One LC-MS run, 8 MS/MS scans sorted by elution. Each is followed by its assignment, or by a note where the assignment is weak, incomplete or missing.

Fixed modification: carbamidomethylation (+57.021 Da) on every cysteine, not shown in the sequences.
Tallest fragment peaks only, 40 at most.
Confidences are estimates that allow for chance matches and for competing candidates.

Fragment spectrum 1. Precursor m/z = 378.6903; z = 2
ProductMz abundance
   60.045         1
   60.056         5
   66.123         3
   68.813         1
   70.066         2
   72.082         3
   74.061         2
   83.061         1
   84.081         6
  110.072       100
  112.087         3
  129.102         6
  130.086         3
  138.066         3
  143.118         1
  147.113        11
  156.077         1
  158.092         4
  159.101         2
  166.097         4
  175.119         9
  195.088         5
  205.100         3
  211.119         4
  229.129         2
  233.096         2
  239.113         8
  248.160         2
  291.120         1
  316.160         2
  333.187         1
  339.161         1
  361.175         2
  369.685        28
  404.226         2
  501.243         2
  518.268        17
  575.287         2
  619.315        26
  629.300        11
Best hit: HTNASAR, probability 0.99
Peaks accounted for:
- 110.072: immonium H
- 369.685: precursor-H2O^2
- 619.315: y6
- 518.268: y5
- 175.119: y1
- 239.113: b2
- 158.092: y1-NH3
- 211.119: a2
- 112.087: immonium R-NH3
- 501.243: y5-NH3
- 404.226: y4
- 229.129: y2-NH3
- 74.061: immonium T
- 316.160: y3-NH3
- 60.045: immonium S
- 333.187: y3

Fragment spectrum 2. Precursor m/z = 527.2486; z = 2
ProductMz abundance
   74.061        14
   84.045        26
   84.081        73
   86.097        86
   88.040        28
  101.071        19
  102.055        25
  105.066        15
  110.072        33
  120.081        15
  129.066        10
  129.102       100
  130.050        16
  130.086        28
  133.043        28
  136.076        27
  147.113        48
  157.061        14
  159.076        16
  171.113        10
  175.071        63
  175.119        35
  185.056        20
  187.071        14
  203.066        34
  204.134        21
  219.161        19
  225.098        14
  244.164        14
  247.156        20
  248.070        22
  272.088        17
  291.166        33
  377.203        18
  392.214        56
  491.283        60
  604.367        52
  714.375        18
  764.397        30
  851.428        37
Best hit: DSSCIVTSGK, probability 0.99
Peaks accounted for:
- 129.102: y1-H2O
- 86.097: immonium L/I
- 84.081: immonium K-NH3
- 175.071: a2
- 491.283: y5
- 392.214: y4
- 604.367: y6
- 147.113: y1
- 851.428: y8
- 203.066: b2
- 291.166: y3
- 764.397: y7
- 88.040: a1
- 133.043: immonium C(cam)
- 130.086: y1-NH3
- 248.070: internal SC
- 204.134: y2
- 185.056: b2-H2O
- 272.088: b3-H2O
- 74.061: immonium T

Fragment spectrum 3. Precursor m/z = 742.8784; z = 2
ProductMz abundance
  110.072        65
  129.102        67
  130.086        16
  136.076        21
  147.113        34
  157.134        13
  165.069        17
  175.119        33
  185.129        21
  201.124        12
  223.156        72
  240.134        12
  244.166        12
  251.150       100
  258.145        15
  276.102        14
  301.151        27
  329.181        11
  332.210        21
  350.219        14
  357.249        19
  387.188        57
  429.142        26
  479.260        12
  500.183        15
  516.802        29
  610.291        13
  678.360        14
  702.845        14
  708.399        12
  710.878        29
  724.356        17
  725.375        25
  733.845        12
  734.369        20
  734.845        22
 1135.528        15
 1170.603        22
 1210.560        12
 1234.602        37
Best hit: HLVESTNEM[+15.9949]APLK, probability 0.90
Peaks accounted for:
- 251.150: b2
- 223.156: a2
- 129.102: y1-H2O
- 110.072: immonium H
- 1234.602: y11
- 147.113: y1
- 710.878: precursor-CH4SO^2
- 1170.603: y11-CH4SO
- 332.210: b3-H2O
- 734.369: precursor-NH3^2
- 357.249: y3
- 130.086: y1-NH3
- 1135.528: y10
- 350.219: b3
- 479.260: b4

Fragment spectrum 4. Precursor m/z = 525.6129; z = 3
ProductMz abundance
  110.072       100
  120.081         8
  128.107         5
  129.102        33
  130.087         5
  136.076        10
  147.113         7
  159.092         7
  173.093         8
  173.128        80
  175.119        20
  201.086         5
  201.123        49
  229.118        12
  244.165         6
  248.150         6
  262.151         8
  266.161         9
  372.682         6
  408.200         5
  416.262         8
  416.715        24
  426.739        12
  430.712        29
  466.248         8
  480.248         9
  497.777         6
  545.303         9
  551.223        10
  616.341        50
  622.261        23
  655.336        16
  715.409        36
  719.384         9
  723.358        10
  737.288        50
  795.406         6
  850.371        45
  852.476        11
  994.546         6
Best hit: VKVGMTVHCRIM[+15.9949]K, probability 0.70 or another sequence or form, probability 0.30
Peaks accounted for:
- 110.072: immonium H
- 616.341: b6
- 715.409: b7
- 129.102: y1-H2O
- 430.712: y6^2
- 426.739: b8^2
- 852.476: b8
- 723.358: y5
- 480.248: y7^2
- 147.113: y1
- 130.087: y1-NH3
Another precursor seems to contribute: SLLDACESR (2+, m/z 525.75): y1 175.119, b2 201.123, y2 262.151, y4 551.223, y5 622.261, y6 737.288, y7 850.371

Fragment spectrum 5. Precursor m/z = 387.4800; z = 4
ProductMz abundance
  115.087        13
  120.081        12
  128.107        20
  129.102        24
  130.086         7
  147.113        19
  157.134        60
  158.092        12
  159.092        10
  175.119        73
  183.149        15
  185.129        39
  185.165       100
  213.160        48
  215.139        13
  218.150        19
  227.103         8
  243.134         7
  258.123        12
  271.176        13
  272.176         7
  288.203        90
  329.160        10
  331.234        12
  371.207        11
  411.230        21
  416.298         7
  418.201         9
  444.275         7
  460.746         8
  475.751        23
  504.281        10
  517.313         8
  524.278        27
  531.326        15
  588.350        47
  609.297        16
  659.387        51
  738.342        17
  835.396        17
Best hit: LVIKDHDEPIVLR, probability 0.99
Peaks accounted for:
- 185.165: a2
- 288.203: y2
- 175.119: y1
- 213.160: b2
- 524.278: b9^2
- 475.751: b8^2
- 411.230: b7^2
- 271.176: y2-NH3
- 158.092: y1-NH3
- 227.103: internal EP

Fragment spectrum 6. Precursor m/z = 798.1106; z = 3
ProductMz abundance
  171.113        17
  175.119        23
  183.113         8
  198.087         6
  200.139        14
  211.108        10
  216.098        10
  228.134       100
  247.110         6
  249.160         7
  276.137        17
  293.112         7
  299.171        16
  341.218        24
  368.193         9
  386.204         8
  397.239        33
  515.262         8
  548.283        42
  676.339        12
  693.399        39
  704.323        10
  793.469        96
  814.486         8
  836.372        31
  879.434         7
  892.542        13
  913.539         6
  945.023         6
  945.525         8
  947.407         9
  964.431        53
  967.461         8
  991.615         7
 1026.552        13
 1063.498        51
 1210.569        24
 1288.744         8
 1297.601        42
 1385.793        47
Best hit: INIYEVM[+15.9949]KPPAEVVPGHLITR, probability 0.99
Peaks accounted for:
- 228.134: b2
- 793.469: y7
- 1385.793: y13
- 693.399: y13^2
- 397.239: y7^2
- 341.218: b3
- 175.119: y1
- 276.137: internal M[+15.9949]K
- 200.139: a2
- 1026.552: y18^2
- 892.542: y8
- 211.108: b2-NH3
- 1288.744: y12
- 945.525: y17^2+i
- 879.434: b7
- 991.615: y9
- 293.112: internal YE
- 247.110: internal VM[+15.9949]
- 945.023: y17^2

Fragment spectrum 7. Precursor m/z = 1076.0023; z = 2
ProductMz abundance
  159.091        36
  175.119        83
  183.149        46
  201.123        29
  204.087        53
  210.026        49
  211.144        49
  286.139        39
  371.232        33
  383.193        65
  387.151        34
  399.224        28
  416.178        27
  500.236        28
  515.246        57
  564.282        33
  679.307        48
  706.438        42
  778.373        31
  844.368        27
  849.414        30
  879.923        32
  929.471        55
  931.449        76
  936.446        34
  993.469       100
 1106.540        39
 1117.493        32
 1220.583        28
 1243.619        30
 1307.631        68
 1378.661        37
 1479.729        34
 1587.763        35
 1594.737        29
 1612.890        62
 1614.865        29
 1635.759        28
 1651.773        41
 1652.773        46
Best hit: SSDPLGDTASNLGSAVDELM[+15.9949]R, probability 0.99
Peaks accounted for:
- 993.469: y9
- 175.119: y1
- 931.449: y18^2
- 1307.631: y12
- 383.193: internal DPLG
- 929.471: y9-CH4SO
- 211.144: internal PL
- 679.307: y5
- 1652.773: y16+i
- 183.149: internal PL-CO
- 1651.773: y16
- 286.139: internal LGD
- 1106.540: y10
- 1378.661: y13
- 1587.763: y16-CH4SO
- 936.446: y8
- 387.151: b4
- 1479.729: y14
- 564.282: y4
- 778.373: y6
- 849.414: y7
- 1594.737: y15
- 1220.583: y11
- 500.236: b5
- 844.368: b9

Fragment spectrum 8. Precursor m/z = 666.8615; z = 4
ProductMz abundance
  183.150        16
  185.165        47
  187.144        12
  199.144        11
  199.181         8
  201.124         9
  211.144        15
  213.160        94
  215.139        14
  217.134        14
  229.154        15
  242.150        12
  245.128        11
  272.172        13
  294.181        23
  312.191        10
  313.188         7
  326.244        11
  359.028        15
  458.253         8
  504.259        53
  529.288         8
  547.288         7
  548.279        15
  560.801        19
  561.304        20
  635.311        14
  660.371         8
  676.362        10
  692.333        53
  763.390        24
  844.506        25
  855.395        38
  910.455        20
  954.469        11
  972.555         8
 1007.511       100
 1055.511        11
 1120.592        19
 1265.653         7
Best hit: VVSNFILQALQGEPLTVYGSGSQTR, probability 0.90
Peaks accounted for:
- 692.333: y7
- 855.395: y8
- 294.181: internal PLT-H2O
- 548.279: y5
- 635.311: y6
- 199.144: b2
- 954.469: y9
- 1055.511: y10
- 312.191: internal PLT
- 972.555: b9
- 660.371: b6
- 547.288: b5
- 313.188: internal LQA
- 1265.653: y12
Another precursor seems to contribute: IVLPFSFAWPR (2+, m/z 666.88): b2 213.160, y2 272.172, b3 326.244, y3 458.253, y4 529.288, y5 676.362, y6 763.390, y7 910.455, y8 1007.511, y9 1120.592

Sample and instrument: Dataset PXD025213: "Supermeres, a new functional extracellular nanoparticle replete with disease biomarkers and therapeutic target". Biological source: Homo sapiens. The peptides result from digestion with trypsin. Acquisition: HCD on Q Exactive Plus.